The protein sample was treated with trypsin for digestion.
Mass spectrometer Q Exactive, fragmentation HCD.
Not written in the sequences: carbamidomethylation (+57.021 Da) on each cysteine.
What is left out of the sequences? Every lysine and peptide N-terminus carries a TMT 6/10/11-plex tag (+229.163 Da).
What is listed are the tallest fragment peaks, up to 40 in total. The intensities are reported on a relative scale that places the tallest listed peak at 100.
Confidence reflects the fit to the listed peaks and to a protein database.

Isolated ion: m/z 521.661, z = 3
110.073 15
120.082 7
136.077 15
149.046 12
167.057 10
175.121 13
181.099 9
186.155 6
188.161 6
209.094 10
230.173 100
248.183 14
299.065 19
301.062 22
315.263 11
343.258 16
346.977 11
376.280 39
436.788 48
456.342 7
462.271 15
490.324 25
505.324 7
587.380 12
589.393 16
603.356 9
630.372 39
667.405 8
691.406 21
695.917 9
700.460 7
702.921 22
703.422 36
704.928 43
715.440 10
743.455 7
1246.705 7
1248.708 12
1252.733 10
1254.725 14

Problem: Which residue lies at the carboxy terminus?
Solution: Lysine, K.

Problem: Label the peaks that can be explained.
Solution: y1 = 376.280, y2 = 505.324, y3 = 691.406, b4²⁺ = 436.788, y6-NH3²⁺ = 630.372, cleaved tag = 230.173

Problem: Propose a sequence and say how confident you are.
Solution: GLKDWEK
Certainty: good